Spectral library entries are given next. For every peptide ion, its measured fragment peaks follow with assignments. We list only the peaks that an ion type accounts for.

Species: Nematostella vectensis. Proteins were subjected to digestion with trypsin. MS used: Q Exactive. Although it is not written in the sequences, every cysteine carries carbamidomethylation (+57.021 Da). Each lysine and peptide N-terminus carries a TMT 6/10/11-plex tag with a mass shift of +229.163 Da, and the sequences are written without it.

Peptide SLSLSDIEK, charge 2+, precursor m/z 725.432
mz:102.055 | rel:8 | assignment:imm E
mz:230.169 | rel:100 | assignment:cleaved tag
mz:289.206 | rel:6 | assignment:a1
mz:317.201 | rel:19 | assignment:b1
mz:376.274 | rel:40 | assignment:y1
mz:402.290 | rel:6 | assignment:a2
mz:430.285 | rel:12 | assignment:b2
mz:505.317 | rel:13 | assignment:y2
mz:517.317 | rel:17 | assignment:b3
mz:618.401 | rel:22 | assignment:y3
mz:630.401 | rel:7 | assignment:b4
mz:715.415 | rel:4 | assignment:y4-H2O
mz:733.429 | rel:6 | assignment:y4
mz:820.460 | rel:11 | assignment:y5
mz:832.459 | rel:31 | assignment:b6
mz:933.543 | rel:7 | assignment:y6
mz:945.538 | rel:6 | assignment:b7
mz:1020.574 | rel:11 | assignment:y7
mz:1074.589 | rel:9 | assignment:b8
mz:1133.657 | rel:7 | assignment:y8
Confidence: 99%

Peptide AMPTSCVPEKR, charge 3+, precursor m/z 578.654
mz:104.053 | rel:12 | assignment:imm M
mz:112.087 | rel:8 | assignment:imm R-NH3
mz:133.043 | rel:31 | assignment:imm C(cam)
mz:175.118 | rel:49 | assignment:y1
mz:199.107 | rel:6 | assignment:internal PT
mz:230.169 | rel:86 | assignment:cleaved tag
mz:273.211 | rel:19 | assignment:a1
mz:301.206 | rel:50 | assignment:b1
mz:404.251 | rel:12 | assignment:a2
mz:515.348 | rel:5 | assignment:y2-NH3
mz:532.375 | rel:60 | assignment:y2
mz:584.358 | rel:6 | assignment:internal PEK
mz:603.327 | rel:5 | assignment:y8 2+
mz:612.336 | rel:7 | assignment:b4-H2O
mz:630.346 | rel:24 | assignment:b4
mz:644.393 | rel:5 | assignment:y3-NH3
mz:699.366 | rel:19 | assignment:b5-H2O
mz:741.443 | rel:54 | assignment:y4-NH3
mz:758.469 | rel:55 | assignment:y4
mz:849.413 | rel:12 | assignment:a6
mz:857.539 | rel:12 | assignment:y5
mz:877.408 | rel:29 | assignment:b6
mz:948.481 | rel:5 | assignment:a7
mz:976.476 | rel:11 | assignment:b7
mz:1017.567 | rel:8 | assignment:y6
mz:1104.599 | rel:14 | assignment:y7
mz:1202.573 | rel:7 | assignment:b9
mz:1205.646 | rel:7 | assignment:y8
mz:1284.686 | rel:6 | assignment:y9-H2O
mz:1302.699 | rel:100 | assignment:y9
mz:1433.741 | rel:53 | assignment:y10
Confidence: 99%

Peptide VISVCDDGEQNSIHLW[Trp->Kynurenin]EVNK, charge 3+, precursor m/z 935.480
mz:101.071 | rel:8 | assignment:imm Q
mz:102.055 | rel:4 | assignment:imm E
mz:110.071 | rel:100 | assignment:imm H
mz:133.043 | rel:4 | assignment:imm C(cam)
mz:187.071 | rel:7 | assignment:internal GE
mz:202.082 | rel:4 | assignment:internal NS
mz:223.154 | rel:18 | assignment:internal IH-CO
mz:230.169 | rel:69 | assignment:cleaved tag
mz:243.108 | rel:5 | assignment:internal QN
mz:251.149 | rel:30 | assignment:internal IH
mz:276.063 | rel:4 | assignment:internal CD
mz:301.243 | rel:18 | assignment:a1
mz:329.237 | rel:39 | assignment:b1
mz:338.181 | rel:3 | assignment:internal SIH
mz:376.274 | rel:30 | assignment:y1
mz:391.091 | rel:5 | assignment:internal CDD
mz:414.326 | rel:3 | assignment:a2
mz:441.223 | rel:4 | assignment:internal HLW[Trp->Kynurenin]
mz:442.321 | rel:26 | assignment:b2
mz:473.291 | rel:4 | assignment:y2-NH3
mz:490.317 | rel:40 | assignment:y2
mz:529.353 | rel:18 | assignment:b3
mz:570.266 | rel:4 | assignment:internal HLW[Trp->Kynurenin]E
mz:589.385 | rel:31 | assignment:y3
mz:610.411 | rel:7 | assignment:b4-H2O
mz:628.421 | rel:24 | assignment:b4
mz:700.416 | rel:5 | assignment:y4-H2O
mz:718.427 | rel:29 | assignment:y4
mz:788.451 | rel:11 | assignment:b5
mz:891.475 | rel:16 | assignment:y5-NH3
mz:908.501 | rel:67 | assignment:y5
mz:1018.504 | rel:26 | assignment:b7
mz:1021.585 | rel:43 | assignment:y6
mz:1075.526 | rel:14 | assignment:b8
mz:1140.630 | rel:4 | assignment:y7-H2O
mz:1158.645 | rel:44 | assignment:y7
mz:1176.575 | rel:4 | assignment:a9
mz:1204.568 | rel:27 | assignment:b9
mz:1271.728 | rel:5 | assignment:y8
mz:1332.625 | rel:9 | assignment:b10
mz:1446.669 | rel:11 | assignment:b11
mz:1515.687 | rel:15 | assignment:b12-H2O
mz:1533.698 | rel:19 | assignment:b12
mz:1628.774 | rel:4 | assignment:b13-H2O
mz:1646.784 | rel:8 | assignment:b13
mz:1766.823 | rel:4 | assignment:b14-NH3
mz:1786.923 | rel:4 | assignment:y13
mz:1896.926 | rel:3 | assignment:b15
Confidence: 90%

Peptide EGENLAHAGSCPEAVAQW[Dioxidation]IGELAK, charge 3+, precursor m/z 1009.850
mz:110.071 | rel:80 | assignment:imm H
mz:133.043 | rel:5 | assignment:imm C(cam)
mz:209.103 | rel:9 | assignment:internal AH
mz:227.102 | rel:17 | assignment:internal PE
mz:230.169 | rel:36 | assignment:cleaved tag
mz:298.139 | rel:33 | assignment:internal PEA
mz:347.133 | rel:6 | assignment:internal QW[Dioxidation]
mz:359.211 | rel:9 | assignment:b1
mz:376.274 | rel:62 | assignment:y1
mz:387.132 | rel:6 | assignment:internal CPE
mz:397.207 | rel:10 | assignment:internal PEAV
mz:418.171 | rel:10 | assignment:internal AQW[Dioxidation]
mz:447.311 | rel:57 | assignment:y2
mz:458.169 | rel:7 | assignment:internal CPEA
mz:560.395 | rel:42 | assignment:y3
mz:659.317 | rel:22 | assignment:b4
mz:689.437 | rel:17 | assignment:y4
mz:744.405 | rel:11 | assignment:a5
mz:746.458 | rel:100 | assignment:y5
mz:772.400 | rel:43 | assignment:b5
mz:815.442 | rel:7 | assignment:a6
mz:843.437 | rel:92 | assignment:b6
mz:859.541 | rel:33 | assignment:y6
mz:952.502 | rel:21 | assignment:a7
mz:980.497 | rel:86 | assignment:b7
mz:1023.537 | rel:6 | assignment:a8
mz:1051.534 | rel:49 | assignment:b8
mz:1060.584 | rel:18 | assignment:y7-NH3
mz:1077.610 | rel:21 | assignment:y7
mz:1108.555 | rel:36 | assignment:b9
mz:1167.591 | rel:10 | assignment:a10
mz:1177.576 | rel:26 | assignment:b10-H2O
mz:1187.659 | rel:5 | assignment:y8-H2O
mz:1188.645 | rel:11 | assignment:y8-NH3
mz:1195.586 | rel:24 | assignment:b10
mz:1205.669 | rel:19 | assignment:y8
mz:1276.706 | rel:48 | assignment:y9
mz:1327.621 | rel:31 | assignment:a11
mz:1337.606 | rel:36 | assignment:b11-H2O
mz:1355.616 | rel:43 | assignment:b11
mz:1375.774 | rel:11 | assignment:y10
mz:1446.809 | rel:8 | assignment:y11
mz:1553.716 | rel:18 | assignment:a13
mz:1581.710 | rel:78 | assignment:b13
mz:1624.751 | rel:16 | assignment:a14
mz:1634.737 | rel:5 | assignment:b14-H2O
mz:1652.747 | rel:83 | assignment:b14
mz:1672.902 | rel:11 | assignment:y13
mz:1723.818 | rel:11 | assignment:a15
mz:1751.815 | rel:38 | assignment:b15
mz:1822.851 | rel:21 | assignment:b16
mz:1950.915 | rel:12 | assignment:b17
mz:2168.978 | rel:8 | assignment:b18
Confidence: 90%